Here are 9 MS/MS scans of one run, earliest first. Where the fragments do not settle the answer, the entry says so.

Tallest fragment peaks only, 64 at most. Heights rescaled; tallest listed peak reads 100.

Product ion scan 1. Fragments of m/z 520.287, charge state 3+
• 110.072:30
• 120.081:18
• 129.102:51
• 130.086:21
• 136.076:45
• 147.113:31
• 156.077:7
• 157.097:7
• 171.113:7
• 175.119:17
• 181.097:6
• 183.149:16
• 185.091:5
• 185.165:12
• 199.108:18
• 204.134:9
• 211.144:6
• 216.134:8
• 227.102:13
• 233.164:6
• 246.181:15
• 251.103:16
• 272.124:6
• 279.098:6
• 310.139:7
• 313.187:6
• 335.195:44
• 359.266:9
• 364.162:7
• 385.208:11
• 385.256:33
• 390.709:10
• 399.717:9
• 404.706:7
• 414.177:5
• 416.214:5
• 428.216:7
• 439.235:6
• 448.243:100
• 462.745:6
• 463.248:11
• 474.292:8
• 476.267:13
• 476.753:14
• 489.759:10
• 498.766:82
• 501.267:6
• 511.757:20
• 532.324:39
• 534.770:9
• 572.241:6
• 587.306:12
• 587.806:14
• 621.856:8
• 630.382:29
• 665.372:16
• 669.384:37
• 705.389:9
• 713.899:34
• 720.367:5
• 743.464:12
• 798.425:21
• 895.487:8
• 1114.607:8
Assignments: 129.102 y1-H2O+, 130.086 y1-NH3+, 147.113 y1+, 246.181 y2+, 359.266 y3+, 474.292 y4+, 476.267 y13+++, 621.856 y11++, 630.382 y6+, 665.372 y12++, 705.389 y13-NH3++, 713.899 y13++, 743.464 y7+, 1114.607 y10+
Potential peptides:
1. MPSKDQQLGVDLVK via the M+1 peak	0.90
Monoisotopic mass: 1556.8232 Da

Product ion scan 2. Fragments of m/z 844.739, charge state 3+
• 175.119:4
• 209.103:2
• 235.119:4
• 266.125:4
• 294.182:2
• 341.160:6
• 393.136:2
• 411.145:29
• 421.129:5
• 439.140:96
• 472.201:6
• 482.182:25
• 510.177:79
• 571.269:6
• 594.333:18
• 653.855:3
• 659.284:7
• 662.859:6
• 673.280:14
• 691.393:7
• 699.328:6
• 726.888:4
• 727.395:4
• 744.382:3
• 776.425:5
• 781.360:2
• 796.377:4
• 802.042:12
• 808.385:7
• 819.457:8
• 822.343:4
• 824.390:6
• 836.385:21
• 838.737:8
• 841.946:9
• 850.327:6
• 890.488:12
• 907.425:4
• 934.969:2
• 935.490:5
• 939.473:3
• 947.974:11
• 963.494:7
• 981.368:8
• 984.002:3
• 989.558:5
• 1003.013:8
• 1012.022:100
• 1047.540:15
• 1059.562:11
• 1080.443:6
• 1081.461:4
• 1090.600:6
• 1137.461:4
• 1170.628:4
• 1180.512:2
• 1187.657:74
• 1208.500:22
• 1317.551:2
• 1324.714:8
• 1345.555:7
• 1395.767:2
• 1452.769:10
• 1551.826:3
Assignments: 209.103 int HA, 235.119 int HP, 266.125 int GAH, 341.160 int PGW, 411.145 a4+, 421.129 b4-H2O+, 439.140 b4+, 472.201 int PGWM, 482.182 b9-H2O++, 510.177 b5+, 571.269 int PGWMV, 594.333 y11++, 653.855 y12-H2O++, 662.859 y12++, 673.280 b13++, 691.393 y6+, 726.888 y14++, 727.395 y14++ M+1, 744.382 y21+++, 776.425 y15++, 819.457 y7+, 838.737 p-H2O+++, 841.946 y16++, 850.327 b8+, 890.488 y8+, 963.494 y18++, 981.368 b9+, 989.558 y9+, 1003.013 y19-H2O++, 1012.022 y19++, 1047.540 y20++, 1080.443 b10+, 1090.600 y10+, 1137.461 b11+, 1170.628 y11-NH3+, 1187.657 y11+, 1208.500 b12+, 1324.714 y12+, 1345.555 b13+, 1395.767 y13+, 1452.769 y14+, 1551.826 y15+
Potential peptides:
1. C[Pyro-carbamidomethyl]GTHAPGWMVGAHPTVAQGMVTRK	0.70

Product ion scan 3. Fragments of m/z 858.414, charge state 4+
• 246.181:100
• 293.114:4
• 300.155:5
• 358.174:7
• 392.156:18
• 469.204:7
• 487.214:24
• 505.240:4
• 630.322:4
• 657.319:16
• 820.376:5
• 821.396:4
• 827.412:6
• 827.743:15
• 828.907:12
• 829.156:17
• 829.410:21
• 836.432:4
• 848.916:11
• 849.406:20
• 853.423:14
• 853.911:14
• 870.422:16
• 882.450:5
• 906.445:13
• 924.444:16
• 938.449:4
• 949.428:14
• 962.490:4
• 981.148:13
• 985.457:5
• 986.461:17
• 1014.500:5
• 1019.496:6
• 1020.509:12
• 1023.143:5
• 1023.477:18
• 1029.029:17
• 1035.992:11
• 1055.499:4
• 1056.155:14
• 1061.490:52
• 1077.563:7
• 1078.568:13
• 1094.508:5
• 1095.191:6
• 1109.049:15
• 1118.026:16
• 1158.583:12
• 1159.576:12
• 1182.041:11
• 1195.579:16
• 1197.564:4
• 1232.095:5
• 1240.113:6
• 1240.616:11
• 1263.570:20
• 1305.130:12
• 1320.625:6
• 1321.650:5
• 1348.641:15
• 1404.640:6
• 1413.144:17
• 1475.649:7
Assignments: 246.181 y2+, 293.114 int YE, 300.155 int EGL, 358.174 b4+, 469.204 b5-H2O+, 487.214 b5+, 657.319 b7+, 820.376 b8+, 828.907 y28++++, 829.156 y28++++ M+1, 829.410 y28++++ M+2, 924.444 y22+++, 949.428 b9+, 981.148 y24+++, 1020.509 y17-NH3++, 1023.143 b26+++, 1023.477 b26+++ M+1, 1029.029 y17++, 1061.490 b27+++, 1094.508 b28+++, 1109.049 y18++, 1158.583 y19++, 1240.113 y20++, 1240.616 y20++ M+1
Potential peptides:
1. DGGKEGLYEYVC[Carbamidomethyl]PTWQERPRPQIGSYDVK via the M+3 peak	0.90
Monoisotopic mass: 3426.6303 Da

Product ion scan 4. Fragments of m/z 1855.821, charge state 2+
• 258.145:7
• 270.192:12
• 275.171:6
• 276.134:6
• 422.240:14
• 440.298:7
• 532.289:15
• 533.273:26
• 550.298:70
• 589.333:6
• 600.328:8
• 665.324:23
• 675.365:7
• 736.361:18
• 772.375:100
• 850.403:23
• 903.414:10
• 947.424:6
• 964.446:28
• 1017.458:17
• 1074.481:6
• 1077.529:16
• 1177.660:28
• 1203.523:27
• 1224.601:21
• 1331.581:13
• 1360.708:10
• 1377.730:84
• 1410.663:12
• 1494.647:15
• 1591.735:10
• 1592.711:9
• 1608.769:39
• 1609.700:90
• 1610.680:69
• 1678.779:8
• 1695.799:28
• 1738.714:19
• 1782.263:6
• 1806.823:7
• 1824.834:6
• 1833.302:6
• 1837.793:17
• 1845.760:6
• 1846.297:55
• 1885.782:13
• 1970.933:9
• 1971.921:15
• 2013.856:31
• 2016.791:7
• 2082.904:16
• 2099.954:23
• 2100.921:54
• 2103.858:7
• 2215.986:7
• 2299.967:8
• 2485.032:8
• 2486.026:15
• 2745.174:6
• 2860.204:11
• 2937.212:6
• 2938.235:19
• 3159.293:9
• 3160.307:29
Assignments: 258.145 y2-NH3+, 270.192 b2+, 275.171 y2+, 276.134 int QF, 422.240 y3+, 440.298 b4+, 532.289 y4-H2O+, 533.273 y4-NH3+, 550.298 y4+, 600.328 b5+, 665.324 y5+, 736.361 y6+, 772.375 b7+, 850.403 y7+, 903.414 b8+, 947.424 y8-NH3+, 964.446 y8+, 1017.458 b9+, 1074.481 b10+, 1077.529 y9+, 1203.523 b11+, 1224.601 y10+, 1331.581 b12+, 1410.663 y12+, 1494.647 b13+, 1591.735 y14-NH3+, 1608.769 y14+, 1678.779 y15-NH3+, 1695.799 y15+, 1738.714 b15+, 1782.263 b31++, 1806.823 y16-H2O+, 1824.834 y16+, 1846.297 p-H2O++, 1885.782 b16+, 1971.921 y17+, 2215.986 y19+, 2299.967 b20+, 2486.026 b22+, 2860.204 b25+, 2938.235 y25+, 3160.307 b28+
Potential peptides:
1. LRGLC[Carbamidomethyl]GDMNGEQYDEFQ[Deamidated]SPTGEFLNNADQFQK via the M+1 peak	0.55
2. LRGLC[Carbamidomethyl]GDMNGEQYDEFQSPTGEFLNNADQFQK via the M+2 peak	0.35

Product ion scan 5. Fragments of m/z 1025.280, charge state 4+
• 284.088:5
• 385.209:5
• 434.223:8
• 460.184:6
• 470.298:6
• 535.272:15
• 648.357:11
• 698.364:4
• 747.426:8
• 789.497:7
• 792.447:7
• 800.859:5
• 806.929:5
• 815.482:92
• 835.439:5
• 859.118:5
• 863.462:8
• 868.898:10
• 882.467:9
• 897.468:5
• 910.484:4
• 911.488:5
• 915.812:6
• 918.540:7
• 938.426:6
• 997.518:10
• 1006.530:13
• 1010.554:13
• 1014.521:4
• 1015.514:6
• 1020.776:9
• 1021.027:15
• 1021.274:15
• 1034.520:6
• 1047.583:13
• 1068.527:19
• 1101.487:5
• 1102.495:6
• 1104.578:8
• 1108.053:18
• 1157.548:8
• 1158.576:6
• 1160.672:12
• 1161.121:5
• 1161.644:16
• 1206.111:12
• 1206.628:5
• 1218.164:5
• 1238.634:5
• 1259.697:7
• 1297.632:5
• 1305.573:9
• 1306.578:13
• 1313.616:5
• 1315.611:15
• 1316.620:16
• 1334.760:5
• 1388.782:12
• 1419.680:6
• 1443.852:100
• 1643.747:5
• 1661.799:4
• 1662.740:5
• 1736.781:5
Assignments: 434.223 y4+, 535.272 y5+, 648.357 y6+, 747.426 y7+, 806.929 b14++, 863.462 b15++, 897.468 b8+, 910.484 y8+, 911.488 y8+ M+1, 997.518 y9+, 1006.530 b18++, 1010.554 b9+, 1104.578 b20++, 1157.548 y10+, 1161.121 b21++, 1315.611 y12+, 1316.620 y12+ M+1, 1643.747 y16-H2O+
Potential peptides:
1. AFPPHHPLIPVDYQLTGQPVLIGGTMGTC[Carbamidomethyl]SYVLTGTEK via the M+3 peak	0.90
Monoisotopic mass: 4094.0645 Da

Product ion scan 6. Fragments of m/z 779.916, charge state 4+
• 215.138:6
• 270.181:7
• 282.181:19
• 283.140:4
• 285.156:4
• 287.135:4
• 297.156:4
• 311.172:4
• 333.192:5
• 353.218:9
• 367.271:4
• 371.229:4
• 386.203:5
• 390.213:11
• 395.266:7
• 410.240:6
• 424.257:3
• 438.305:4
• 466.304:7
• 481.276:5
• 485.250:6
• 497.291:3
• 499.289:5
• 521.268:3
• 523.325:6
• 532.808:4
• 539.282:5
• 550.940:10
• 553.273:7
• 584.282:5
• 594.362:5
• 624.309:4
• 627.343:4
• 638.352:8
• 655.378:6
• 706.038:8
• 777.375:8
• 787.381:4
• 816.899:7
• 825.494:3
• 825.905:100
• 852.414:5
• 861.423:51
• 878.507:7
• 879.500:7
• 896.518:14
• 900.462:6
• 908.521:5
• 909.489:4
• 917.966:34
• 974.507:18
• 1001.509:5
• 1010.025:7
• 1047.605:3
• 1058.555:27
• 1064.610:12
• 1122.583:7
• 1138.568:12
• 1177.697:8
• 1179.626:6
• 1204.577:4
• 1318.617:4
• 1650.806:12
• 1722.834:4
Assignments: -
Potential peptides: unassigned

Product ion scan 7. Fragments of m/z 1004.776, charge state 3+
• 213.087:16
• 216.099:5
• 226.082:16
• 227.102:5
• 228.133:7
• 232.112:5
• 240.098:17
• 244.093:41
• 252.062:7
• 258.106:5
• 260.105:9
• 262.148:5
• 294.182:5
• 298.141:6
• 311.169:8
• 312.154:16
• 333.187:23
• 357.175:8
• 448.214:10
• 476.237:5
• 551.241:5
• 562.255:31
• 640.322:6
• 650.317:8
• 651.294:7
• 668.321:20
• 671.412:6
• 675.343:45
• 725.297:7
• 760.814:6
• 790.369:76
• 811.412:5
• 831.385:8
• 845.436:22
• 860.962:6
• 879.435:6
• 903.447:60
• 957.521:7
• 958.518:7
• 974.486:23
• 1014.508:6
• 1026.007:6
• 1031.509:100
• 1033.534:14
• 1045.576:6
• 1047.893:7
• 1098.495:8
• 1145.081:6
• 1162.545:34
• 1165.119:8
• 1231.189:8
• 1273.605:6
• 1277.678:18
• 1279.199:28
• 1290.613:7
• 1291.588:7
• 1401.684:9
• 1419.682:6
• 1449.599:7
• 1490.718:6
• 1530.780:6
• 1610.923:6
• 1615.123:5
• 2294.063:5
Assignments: 213.087 int PD, 216.099 a2+, 226.082 b2-H2O+, 228.133 int NL, 232.112 int QM-CO, 240.098 int EQ-H2O, 244.093 b2+, 258.106 int EQ, 260.105 int QM, 262.148 y2+, 312.154 int PDV, 333.187 y3+, 357.175 b3+, 448.214 y4+, 551.241 b5-H2O+, 562.255 y5+, 650.317 b6-H2O+, 651.294 b6-NH3+, 668.321 b6+, 675.343 y6+, 790.369 y7+, 831.385 b7+, 903.447 y8+, 974.486 y9+, 1031.509 y10+, 1162.545 y11+, 1290.613 y12+, 1449.599 b12+
Potential peptides:
1. ENLPDVYDEMNEAAEQMGALDINDASR via the M+2 peak	0.98
Monoisotopic mass: 3009.2968 Da

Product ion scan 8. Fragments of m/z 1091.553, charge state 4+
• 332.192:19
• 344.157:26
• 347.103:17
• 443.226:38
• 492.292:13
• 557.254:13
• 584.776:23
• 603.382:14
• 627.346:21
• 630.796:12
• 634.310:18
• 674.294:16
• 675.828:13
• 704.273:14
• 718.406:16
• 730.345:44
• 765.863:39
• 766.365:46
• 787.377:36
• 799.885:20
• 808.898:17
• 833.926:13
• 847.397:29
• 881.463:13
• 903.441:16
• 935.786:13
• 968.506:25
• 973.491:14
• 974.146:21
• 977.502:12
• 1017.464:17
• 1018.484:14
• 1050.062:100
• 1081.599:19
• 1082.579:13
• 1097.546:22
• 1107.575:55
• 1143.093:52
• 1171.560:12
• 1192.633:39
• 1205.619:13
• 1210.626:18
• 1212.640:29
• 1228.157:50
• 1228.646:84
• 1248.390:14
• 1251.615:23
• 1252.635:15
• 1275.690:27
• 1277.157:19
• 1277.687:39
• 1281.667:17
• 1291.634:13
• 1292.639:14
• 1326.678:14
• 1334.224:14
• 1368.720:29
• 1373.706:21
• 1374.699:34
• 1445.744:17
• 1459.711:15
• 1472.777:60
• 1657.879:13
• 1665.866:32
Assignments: 492.292 b5+, 584.776 b11++, 603.382 y5+, 634.310 b12++, 675.828 b13-H2O++, 718.406 y6+, 799.885 b15-H2O++, 808.898 b15++, 881.463 y7+, 935.786 b26+++, 968.506 y8+, 973.491 b27+++, 1097.546 y9+, 1192.633 y10-H2O+, 1210.626 y10+, 1281.667 y11+, 1291.634 b35+++, 1373.706 y24++, 1459.711 b27++
Potential peptides:
1. VAAHIGSEHHEVTFTPEEGIQALHDVIYALESYDITTIR via the M+1 peak	0.90
Monoisotopic mass: 4361.1604 Da

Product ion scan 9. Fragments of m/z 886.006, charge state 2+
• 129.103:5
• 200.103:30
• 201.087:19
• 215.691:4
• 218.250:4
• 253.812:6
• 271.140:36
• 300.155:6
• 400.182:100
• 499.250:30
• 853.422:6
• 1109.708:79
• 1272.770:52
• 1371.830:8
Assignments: 200.103 b2+, 201.087 int AE, 271.140 b3+, 300.155 int VAE, 400.182 b4+, 499.250 b5+, 1109.708 y11+, 1272.770 y12+, 1371.830 y13+
Potential peptides:
1. [Carbamyl]-GVAEVYPTIIVLGALGR	0.40

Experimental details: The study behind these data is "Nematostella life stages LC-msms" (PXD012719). Origin (species): Nematostella vectensis. Enzyme used for proteolysis: trypsin. MS2 spectra: HCD, acquired on Q Exactive.